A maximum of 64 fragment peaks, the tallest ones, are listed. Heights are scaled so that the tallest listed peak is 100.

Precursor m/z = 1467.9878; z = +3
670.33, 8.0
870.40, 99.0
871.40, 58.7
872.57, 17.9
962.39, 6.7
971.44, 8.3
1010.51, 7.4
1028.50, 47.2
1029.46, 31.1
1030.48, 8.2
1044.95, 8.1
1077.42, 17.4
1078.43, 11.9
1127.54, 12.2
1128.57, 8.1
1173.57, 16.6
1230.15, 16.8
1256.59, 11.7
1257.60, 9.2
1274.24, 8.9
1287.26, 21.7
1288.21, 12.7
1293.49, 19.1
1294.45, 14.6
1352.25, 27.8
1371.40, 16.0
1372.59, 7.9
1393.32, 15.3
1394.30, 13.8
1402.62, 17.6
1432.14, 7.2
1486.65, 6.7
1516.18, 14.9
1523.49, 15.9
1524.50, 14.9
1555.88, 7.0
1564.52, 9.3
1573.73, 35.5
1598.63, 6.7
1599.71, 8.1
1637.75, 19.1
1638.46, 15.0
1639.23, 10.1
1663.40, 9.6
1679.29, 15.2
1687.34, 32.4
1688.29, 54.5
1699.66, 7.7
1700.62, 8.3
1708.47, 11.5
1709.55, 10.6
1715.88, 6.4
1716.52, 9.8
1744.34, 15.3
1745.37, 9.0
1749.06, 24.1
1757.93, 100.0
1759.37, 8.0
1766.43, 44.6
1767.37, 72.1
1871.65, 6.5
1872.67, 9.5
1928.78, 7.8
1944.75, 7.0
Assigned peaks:
mz,ion
670.33,b4
870.40,y8
871.40,y8 iso1
962.39,b6
971.44,y9
1010.51,y10-H2O
1028.50,y10
1029.46,y10 iso1
1077.42,b7
1078.43,b7 iso1
1127.54,y11
1128.57,y11 iso1
1173.57,b19++
1230.15,b20++
1256.59,y12
1257.60,y12 iso1
1293.49,b9
1294.45,b9 iso1
1352.25,b22++
1402.62,b23++ or y26-H2O++
1516.18,b25++
1523.49,b11
1524.50,b11 iso1
1573.73,b26++
1598.63,y15
1599.71,y15 iso1
1637.75,b13
1638.46,b27++
1663.40,y31++
1687.34,b28++
1699.66,y16
1700.62,y16 iso1
1716.52,b29++
1757.93,b30-H2O++
1766.43,b30++
1871.65,b15
1928.78,b33++
1944.75,a16
Proposed peptide: [+229.1629]-HTSDYEDTDTEGGAYTDQ[+0.9840]ELDETLNDEVGTPPESAITR
Conf.: 40%
Not ruled out: [+229.1629]-HTSDYEDTDTEGGAYTDQELDETLN[+0.9840]DEVGTPPESAITR, 25%
Neutral mass: 4400.942 Da

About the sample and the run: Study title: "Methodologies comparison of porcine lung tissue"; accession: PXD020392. Sample: Sus scrofa domesticus. Experimental condition: material: lung tissue; tmt mix: control and hydrogen sulfide inhalation lung samples; fraction: fraction 4. Digestion enzyme: trypsin. Precursors were fragmented using CID; instrument: Orbitrap Fusion Lumos. Fragments were measured at unit resolution, so match them within 0.5 m/z.